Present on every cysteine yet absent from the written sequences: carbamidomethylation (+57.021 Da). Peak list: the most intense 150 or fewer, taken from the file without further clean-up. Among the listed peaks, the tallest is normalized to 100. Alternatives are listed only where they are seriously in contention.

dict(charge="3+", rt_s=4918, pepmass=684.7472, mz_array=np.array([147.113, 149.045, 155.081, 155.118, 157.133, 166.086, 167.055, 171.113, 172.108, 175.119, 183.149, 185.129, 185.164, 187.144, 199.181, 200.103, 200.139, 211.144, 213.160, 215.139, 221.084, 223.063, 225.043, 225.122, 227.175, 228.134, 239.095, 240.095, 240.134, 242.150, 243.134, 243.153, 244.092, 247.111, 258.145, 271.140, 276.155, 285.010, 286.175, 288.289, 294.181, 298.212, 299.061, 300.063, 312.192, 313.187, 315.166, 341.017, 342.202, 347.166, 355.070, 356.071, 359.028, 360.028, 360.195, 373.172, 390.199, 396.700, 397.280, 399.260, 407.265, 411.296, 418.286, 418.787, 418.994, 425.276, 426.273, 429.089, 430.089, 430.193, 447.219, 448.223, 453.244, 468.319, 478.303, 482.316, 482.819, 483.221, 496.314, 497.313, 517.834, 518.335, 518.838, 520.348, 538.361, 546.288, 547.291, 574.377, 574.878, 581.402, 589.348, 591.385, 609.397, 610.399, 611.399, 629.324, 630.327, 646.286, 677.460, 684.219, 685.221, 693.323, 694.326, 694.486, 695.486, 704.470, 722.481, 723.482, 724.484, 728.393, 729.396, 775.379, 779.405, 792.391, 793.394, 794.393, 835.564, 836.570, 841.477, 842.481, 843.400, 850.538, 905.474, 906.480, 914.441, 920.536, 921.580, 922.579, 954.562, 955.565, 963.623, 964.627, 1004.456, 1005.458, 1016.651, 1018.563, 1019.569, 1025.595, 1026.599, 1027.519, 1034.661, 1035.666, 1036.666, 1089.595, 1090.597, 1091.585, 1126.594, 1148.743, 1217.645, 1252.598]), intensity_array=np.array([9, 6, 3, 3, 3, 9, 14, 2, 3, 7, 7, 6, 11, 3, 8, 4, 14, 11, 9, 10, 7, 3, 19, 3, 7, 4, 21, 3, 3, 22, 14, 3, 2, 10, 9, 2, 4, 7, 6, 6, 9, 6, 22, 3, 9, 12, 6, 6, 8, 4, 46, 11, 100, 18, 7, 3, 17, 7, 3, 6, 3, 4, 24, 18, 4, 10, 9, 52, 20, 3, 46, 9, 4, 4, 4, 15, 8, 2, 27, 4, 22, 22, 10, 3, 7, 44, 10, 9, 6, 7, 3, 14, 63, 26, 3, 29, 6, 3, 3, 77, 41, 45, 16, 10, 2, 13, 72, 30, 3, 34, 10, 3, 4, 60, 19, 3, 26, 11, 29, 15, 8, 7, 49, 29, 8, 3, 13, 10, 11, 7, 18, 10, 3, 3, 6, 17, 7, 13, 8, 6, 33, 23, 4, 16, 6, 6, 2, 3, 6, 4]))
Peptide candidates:
- LPLTLAIIQALLVM[+15.9949]VGNEK | high, 95%
Modified residues: oxidation on M14 | Molecular formula: C94H166N22O26S | Error: +6.5 ppm | Matched intensity: 61% | Bonds covered: 16 of 18 | Neutral mass: 2051.220 Da
Ion assignments: y1 at 147.113; y2 at 276.155; y3 at 390.199; y4 at 447.219; y5 at 546.288; y6 at 693.323; y6++ at 347.166; y7 at 792.391; y7++ at 396.700; y8 at 905.474; y8++ at 453.244; y9 at 1018.563; y10 at 1089.595; y11 at 1217.645; b2 at 211.144; b4 at 425.276; b5 at 538.361; b6 at 609.397; b7 at 722.481; b8 at 835.564; b9 at 963.623; b10 at 1034.661; y2-H2O at 258.145; y3-NH3 at 373.172; y4-NH3 at 430.193; y6-CH4SO at 629.324; y6-CH4SO++ at 315.166; y7-CH4SO at 728.393; y8-CH4SO at 841.477; y9-CH4SO at 954.562; y10-CH4SO at 1025.595; b4-H2O at 407.265; b5-H2O at 520.348; b6-H2O at 591.385; b7-H2O at 704.470; b10-H2O at 1016.651; a2 at 183.149; a4 at 397.280; a6 at 581.402; a7 at 694.486; LA-CO internal at 157.133; QA-CO internal at 172.108; LA internal at 185.129; LV-CO internal at 185.164; LT-CO internal at 187.144; II-CO internal at 199.181; QA internal at 200.103; LV internal at 213.160; LT internal at 215.139; II internal at 227.175; IQ internal at 242.150; NE internal at 244.092; VM[+15.9949] internal at 247.111; VGN internal at 271.140; TLA internal at 286.175; PLT-H2O internal at 294.181; LAI internal at 298.212; PLT internal at 312.192; IQA internal at 313.187; LVM[+15.9949] internal at 360.195; LTLA internal at 399.260; LAII internal at 411.296; AIIQ internal at 426.273; PLTLA internal at 496.314; IQ internal isotope at 243.153; y4 isotope at 448.223; PLTLA internal isotope at 497.313; y5 isotope at 547.291; b6 isotope at 610.399; b6 2nd isotope at 611.399; y6-CH4SO isotope at 630.327; y6 isotope at 694.326; a7 isotope at 695.486; b7 isotope at 723.482; b7 2nd isotope at 724.484; y7-CH4SO isotope at 729.396; y7 isotope at 793.394; y7 2nd isotope at 794.393; b8 isotope at 836.570; y8-CH4SO isotope at 842.481; y8 isotope at 906.480; y9-CH4SO isotope at 955.565; b9 isotope at 964.627; y9 isotope at 1019.569; y10-CH4SO isotope at 1026.599; b10 isotope at 1035.666; b10 2nd isotope at 1036.666; y10 isotope at 1090.597

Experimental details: The sample: organism: SEM1b microbial consortium (Ruminiclostridium thermocellum, Coprothermobacter proteolyticus, Methanothermobacter thermautotrophicus and others); material: cells from culture; medium: spruce cellulose medium; time: 23 h. Protein digestion was performed with trypsin. Instrument: Q Exactive (fragmentation by HCD).